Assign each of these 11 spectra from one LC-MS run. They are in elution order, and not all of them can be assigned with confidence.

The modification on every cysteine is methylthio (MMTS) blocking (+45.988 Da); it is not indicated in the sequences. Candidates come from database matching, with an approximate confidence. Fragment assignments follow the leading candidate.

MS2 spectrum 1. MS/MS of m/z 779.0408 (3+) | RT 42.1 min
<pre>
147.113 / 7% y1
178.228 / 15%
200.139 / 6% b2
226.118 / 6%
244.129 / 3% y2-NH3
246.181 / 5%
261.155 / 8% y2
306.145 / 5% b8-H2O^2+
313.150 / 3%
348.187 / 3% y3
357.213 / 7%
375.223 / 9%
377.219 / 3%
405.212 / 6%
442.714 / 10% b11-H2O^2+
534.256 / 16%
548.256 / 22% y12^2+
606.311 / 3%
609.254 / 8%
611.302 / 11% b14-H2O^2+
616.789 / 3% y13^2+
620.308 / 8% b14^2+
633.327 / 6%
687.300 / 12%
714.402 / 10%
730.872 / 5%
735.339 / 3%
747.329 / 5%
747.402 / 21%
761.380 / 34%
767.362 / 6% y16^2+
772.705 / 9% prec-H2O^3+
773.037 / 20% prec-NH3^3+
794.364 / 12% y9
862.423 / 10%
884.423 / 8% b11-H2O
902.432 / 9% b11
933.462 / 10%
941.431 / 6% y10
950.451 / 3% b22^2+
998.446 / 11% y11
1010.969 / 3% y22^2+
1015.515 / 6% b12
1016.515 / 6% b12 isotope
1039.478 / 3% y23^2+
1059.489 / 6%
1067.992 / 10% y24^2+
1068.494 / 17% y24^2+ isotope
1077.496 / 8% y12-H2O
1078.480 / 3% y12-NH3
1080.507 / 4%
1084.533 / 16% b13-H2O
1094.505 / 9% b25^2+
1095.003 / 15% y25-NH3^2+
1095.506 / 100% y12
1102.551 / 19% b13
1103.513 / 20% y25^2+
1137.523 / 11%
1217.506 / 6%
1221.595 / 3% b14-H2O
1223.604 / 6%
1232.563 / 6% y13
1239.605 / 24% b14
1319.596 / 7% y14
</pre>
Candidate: KAGGGGSNATTLSHPGFGTSGGSSNK with an M+1 precursor
Match probability: 0.99
Monoisotopic mass: 2333.0996 Da | Protein match: Bromodomain-containing protein 2 (Brd2, Q7JJ13) | Taxon: Mus musculus

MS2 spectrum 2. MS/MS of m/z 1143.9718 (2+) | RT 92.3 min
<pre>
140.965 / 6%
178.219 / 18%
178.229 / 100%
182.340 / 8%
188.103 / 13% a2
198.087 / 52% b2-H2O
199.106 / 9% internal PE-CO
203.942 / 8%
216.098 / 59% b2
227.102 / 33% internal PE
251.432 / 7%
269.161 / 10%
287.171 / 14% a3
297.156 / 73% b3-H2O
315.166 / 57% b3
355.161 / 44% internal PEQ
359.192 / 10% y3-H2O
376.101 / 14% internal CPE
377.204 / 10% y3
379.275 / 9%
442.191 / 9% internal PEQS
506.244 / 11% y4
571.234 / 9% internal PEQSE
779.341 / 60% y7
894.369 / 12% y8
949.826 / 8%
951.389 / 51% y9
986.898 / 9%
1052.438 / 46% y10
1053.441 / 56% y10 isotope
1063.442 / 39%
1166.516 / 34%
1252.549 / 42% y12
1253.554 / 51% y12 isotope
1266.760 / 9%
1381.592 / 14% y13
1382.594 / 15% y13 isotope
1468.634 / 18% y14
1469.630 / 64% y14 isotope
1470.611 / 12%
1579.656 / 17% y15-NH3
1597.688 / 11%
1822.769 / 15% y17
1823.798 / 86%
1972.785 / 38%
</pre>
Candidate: NTVCPEQSESLTGDSGEEETK with an M+1 precursor
Match probability: 0.99
Monoisotopic mass: 2284.9311 Da

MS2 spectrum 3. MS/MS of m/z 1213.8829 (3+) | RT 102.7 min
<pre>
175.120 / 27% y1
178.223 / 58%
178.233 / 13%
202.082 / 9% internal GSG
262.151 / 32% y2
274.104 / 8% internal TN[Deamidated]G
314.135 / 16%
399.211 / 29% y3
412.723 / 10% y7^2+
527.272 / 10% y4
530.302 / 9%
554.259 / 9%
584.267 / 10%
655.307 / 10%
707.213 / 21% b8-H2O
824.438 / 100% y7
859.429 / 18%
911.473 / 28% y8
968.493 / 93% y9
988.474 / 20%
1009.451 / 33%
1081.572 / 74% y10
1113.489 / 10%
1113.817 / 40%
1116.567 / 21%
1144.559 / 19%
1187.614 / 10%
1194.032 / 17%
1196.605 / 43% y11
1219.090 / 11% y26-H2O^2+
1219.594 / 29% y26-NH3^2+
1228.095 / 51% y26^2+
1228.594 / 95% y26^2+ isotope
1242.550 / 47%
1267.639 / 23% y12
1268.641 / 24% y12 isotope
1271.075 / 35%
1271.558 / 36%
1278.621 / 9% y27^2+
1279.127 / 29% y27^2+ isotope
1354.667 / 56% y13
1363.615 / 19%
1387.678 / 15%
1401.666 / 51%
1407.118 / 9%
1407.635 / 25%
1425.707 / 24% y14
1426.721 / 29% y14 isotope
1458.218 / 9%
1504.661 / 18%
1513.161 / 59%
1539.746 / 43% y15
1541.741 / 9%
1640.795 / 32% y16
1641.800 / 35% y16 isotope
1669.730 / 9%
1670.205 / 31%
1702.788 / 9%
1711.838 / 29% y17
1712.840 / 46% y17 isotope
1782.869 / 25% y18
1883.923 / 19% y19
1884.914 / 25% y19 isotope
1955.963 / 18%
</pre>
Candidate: ACTN[Deamidated]GSGSLGSTTPASSGTATAATNASADLGSPSLQHSR with an M+1 precursor
Match probability: 0.90
Monoisotopic mass: 3637.6220 Da | Protein match: E3 ubiquitin-protein ligase TRIP12 (Trip12, G5E870) | Taxon: Mus musculus

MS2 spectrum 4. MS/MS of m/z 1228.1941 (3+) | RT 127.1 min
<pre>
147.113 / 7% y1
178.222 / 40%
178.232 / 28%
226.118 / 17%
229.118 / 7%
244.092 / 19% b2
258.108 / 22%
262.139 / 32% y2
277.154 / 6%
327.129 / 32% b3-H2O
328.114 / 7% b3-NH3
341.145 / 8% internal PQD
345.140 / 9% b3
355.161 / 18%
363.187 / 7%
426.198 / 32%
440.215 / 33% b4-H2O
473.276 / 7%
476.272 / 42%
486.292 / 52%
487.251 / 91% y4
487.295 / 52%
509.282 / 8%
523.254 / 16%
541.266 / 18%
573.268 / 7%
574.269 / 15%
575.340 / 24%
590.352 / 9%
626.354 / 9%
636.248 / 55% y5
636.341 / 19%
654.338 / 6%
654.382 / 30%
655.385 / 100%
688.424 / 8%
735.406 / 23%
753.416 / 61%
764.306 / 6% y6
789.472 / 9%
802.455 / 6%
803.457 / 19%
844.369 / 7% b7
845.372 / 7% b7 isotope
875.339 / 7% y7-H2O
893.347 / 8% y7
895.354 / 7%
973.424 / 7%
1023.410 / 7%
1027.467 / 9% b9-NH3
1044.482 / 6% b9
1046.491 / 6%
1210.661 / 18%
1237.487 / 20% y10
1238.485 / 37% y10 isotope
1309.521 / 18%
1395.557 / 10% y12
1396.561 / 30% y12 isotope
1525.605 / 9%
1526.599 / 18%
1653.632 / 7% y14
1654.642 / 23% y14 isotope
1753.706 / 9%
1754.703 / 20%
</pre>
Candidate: NETLQEESLGSDAQGQEIVEESASEQEQCPQDK with an M+1 precursor
Match probability: 0.90
Monoisotopic mass: 3680.5578 Da | Protein match: Kinesin-like protein KIF18B (Kif18b, Q6PFD6) | Taxon: Mus musculus

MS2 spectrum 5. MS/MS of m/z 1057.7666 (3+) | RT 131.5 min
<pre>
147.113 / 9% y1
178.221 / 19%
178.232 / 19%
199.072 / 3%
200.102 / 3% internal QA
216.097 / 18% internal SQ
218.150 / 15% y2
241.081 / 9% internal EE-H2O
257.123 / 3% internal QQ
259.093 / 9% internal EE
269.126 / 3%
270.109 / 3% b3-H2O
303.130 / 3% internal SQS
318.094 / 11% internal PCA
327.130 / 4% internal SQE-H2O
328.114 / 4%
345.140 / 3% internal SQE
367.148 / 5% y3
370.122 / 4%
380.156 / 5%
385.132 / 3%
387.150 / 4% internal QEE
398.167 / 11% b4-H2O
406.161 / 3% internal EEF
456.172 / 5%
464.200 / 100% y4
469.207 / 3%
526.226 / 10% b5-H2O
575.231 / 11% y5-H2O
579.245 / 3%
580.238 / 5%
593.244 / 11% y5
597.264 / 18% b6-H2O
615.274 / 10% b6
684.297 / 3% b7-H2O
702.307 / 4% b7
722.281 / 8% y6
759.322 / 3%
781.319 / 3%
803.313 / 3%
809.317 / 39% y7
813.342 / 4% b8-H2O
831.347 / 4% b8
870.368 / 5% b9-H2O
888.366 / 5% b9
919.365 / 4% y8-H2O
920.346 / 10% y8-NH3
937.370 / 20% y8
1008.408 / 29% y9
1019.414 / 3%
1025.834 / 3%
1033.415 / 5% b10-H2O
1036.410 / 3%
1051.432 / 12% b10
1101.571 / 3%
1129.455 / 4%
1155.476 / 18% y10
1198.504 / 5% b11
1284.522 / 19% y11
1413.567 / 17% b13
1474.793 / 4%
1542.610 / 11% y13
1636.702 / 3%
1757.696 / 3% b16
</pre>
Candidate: EGTQQASEGYFSQSQEEEFAQSEEPCAK with an M+1 precursor
Match probability: 0.99
Monoisotopic mass: 3169.2765 Da | Protein match: Drebrin (Dbn1, A0A0R4J1E3) | Taxon: Mus musculus

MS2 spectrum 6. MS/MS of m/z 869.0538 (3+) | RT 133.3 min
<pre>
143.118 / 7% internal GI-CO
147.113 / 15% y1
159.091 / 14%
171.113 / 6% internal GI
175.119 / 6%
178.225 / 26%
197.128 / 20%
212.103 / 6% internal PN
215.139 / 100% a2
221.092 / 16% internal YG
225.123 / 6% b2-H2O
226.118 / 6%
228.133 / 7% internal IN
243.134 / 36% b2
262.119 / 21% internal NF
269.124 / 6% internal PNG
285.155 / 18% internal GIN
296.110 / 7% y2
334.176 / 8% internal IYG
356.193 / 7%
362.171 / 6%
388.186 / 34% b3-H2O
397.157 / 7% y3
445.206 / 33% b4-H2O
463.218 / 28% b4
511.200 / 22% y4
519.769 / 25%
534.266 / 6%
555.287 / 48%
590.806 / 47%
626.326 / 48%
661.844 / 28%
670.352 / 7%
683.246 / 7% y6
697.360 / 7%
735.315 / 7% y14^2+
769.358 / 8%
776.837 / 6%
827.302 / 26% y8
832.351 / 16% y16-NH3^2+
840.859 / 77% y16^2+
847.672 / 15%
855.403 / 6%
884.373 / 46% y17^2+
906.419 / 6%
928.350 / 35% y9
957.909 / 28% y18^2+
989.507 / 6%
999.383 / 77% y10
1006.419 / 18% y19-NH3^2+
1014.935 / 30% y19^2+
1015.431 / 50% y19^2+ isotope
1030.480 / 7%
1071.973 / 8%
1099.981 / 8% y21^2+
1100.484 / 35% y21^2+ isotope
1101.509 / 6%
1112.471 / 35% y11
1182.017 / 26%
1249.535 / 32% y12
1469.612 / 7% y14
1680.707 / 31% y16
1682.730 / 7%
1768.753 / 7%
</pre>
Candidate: EIYGINFSPNGYHIATGSGDNTCK with an M+1 precursor
Match probability: 0.85
Alternatives: EIYGIN[Deamidated]FSPNGYHIATGSGDNTCK - 0.15
The 1 Da shift has two readings: isotope or deamidation.
Monoisotopic mass: 2603.1421 Da | Protein match: U4/U6 small nuclear ribonucleoprotein Prp4 (Prpf4, Q9DAW6) | Taxon: Mus musculus

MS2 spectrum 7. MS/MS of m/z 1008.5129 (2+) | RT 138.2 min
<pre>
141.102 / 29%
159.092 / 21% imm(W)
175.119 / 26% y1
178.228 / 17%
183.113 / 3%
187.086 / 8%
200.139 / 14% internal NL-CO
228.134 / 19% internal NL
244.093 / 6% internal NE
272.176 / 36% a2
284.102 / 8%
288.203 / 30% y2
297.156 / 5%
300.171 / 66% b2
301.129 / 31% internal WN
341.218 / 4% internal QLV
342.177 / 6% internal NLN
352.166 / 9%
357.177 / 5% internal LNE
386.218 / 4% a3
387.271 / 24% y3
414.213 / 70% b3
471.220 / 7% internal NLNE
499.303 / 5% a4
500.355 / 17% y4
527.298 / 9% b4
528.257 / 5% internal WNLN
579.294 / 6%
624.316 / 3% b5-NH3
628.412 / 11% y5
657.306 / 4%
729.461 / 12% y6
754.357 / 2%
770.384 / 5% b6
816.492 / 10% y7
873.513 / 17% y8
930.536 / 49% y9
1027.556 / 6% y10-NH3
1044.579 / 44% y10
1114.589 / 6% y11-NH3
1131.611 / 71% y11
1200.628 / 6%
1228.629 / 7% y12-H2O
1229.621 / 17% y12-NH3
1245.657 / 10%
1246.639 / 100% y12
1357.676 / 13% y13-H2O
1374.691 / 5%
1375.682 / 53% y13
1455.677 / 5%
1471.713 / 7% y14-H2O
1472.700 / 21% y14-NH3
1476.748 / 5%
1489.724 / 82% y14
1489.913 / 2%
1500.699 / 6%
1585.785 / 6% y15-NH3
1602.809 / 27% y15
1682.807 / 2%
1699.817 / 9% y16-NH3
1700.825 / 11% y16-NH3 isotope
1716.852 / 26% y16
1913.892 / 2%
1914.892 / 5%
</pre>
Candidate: IWNLNEN[Deamidated]SNGGSTQLVLR
Match probability: 0.99
Monoisotopic mass: 2015.0072 Da | Error: +2.0 ppm | Protein match: F-box-like/WD repeat-containing protein TBL1X (Tbl1x, Q9QXE7) | Taxon: Mus musculus

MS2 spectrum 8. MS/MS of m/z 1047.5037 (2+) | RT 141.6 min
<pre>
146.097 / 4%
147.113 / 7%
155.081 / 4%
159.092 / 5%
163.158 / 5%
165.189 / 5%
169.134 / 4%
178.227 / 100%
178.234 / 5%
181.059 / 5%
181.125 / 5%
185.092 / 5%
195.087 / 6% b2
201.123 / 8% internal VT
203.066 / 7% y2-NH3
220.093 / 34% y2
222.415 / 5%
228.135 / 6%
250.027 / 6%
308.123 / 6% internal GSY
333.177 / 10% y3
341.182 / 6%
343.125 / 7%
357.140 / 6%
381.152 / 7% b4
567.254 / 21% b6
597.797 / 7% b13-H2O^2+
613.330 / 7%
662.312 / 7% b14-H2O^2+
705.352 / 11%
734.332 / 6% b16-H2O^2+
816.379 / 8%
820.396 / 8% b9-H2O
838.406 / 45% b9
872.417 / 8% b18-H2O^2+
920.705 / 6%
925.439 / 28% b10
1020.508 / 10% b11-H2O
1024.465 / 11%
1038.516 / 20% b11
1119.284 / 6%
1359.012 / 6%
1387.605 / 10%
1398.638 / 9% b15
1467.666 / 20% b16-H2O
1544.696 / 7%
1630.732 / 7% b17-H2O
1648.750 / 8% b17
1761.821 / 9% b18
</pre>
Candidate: GHADSVTGLSLSSEGSYLLSN
Match probability: 0.99
Monoisotopic mass: 2092.9913 Da | Error: +0.7 ppm | Protein match: U5 small nuclear ribonucleoprotein 40 kDa protein (Snrnp40, Q6PE01) | Taxon: Mus musculus

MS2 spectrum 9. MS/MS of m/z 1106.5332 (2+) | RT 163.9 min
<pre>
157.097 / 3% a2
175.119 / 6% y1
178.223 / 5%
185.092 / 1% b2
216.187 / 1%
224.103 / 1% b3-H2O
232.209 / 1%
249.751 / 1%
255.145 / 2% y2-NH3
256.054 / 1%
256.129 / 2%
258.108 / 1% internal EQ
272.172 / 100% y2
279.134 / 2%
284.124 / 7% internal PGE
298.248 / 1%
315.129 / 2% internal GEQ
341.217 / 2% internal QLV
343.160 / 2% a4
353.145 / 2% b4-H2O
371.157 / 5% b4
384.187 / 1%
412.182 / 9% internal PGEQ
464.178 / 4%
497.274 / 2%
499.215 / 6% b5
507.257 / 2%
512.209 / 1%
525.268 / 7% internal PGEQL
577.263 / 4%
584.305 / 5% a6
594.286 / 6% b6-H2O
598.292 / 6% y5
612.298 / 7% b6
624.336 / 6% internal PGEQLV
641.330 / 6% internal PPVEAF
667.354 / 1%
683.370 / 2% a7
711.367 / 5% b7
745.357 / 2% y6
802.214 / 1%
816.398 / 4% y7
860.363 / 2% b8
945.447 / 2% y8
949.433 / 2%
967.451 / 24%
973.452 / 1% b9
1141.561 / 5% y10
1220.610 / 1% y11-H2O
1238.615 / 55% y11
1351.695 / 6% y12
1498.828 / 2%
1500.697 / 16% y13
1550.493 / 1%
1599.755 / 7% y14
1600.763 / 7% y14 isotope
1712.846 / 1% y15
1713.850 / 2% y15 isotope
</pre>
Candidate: SPGEQLVCLPPVEAFPNDPR with an M+1 precursor
Match probability: 0.99
Monoisotopic mass: 2210.0500 Da | Protein match: Isoform 2 of Protein TASOR (Tasor, Q69ZR9-2) | Taxon: Mus musculus

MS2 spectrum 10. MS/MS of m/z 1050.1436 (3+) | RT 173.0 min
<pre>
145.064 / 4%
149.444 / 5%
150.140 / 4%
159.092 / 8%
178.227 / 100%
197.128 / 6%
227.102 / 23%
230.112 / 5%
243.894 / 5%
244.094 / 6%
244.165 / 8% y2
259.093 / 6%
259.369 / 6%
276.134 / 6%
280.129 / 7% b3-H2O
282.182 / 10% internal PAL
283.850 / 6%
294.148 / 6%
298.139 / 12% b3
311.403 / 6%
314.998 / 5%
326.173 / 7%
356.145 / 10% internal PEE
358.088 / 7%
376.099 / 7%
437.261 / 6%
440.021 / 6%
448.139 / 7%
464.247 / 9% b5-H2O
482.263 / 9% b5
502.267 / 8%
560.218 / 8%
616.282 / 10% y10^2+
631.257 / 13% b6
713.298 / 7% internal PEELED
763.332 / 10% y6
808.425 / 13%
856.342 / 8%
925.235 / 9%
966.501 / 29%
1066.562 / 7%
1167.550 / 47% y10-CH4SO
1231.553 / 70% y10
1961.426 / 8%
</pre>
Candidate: EAPALCPGSQDQDQGFLLPEELEDQM[Oxidation]PK with an M+1 precursor
Match probability: 0.60

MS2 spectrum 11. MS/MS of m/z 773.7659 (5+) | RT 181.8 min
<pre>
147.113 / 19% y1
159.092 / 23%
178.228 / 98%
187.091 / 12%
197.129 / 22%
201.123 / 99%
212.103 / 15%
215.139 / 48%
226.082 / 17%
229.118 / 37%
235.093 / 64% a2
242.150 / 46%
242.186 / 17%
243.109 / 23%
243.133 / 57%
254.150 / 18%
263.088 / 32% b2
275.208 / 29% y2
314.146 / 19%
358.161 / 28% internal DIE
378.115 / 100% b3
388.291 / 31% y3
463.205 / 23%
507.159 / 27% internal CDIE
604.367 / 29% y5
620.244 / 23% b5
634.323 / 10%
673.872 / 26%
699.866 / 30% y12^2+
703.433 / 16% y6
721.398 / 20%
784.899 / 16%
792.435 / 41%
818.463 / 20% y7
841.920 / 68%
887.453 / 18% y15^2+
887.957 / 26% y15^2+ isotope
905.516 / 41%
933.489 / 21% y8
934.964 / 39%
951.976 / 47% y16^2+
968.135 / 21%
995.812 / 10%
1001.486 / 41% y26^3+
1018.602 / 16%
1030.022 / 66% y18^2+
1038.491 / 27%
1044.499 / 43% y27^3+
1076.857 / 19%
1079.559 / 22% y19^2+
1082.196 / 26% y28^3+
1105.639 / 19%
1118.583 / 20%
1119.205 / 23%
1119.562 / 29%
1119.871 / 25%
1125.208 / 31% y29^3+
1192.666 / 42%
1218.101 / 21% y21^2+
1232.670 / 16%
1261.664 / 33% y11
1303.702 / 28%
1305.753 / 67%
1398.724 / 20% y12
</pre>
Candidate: ICDIELETEEAHNYVGVEDIFHSLQDDVTDIKK with an M+1 precursor
Match probability: 0.99
Monoisotopic mass: 3862.7917 Da | Protein match: Kinesin-like protein KIF20B (Kif20b, Q80WE4) | Taxon: Mus musculus

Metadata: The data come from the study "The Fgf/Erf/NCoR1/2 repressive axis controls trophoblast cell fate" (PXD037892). The biological material was derived from Mus musculus. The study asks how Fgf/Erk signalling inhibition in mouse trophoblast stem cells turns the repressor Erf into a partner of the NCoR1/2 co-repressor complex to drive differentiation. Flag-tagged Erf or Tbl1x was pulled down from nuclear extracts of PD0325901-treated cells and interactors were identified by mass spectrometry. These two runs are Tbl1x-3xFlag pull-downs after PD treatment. The sample: strain: TSGFP trophoblast stem cell line; material: trophoblast stem cells; genotype: Tbl1x-3xFlag overexpression; treatment: PD0325901; dose: 3 µM; extract: anti-FLAG co-immunoprecipitation of nuclear extract, on-bead digest; method: Orbitrap Fusion Lumos. Peptides were generated by digestion with trypsin. The method of fragmentation was HCD.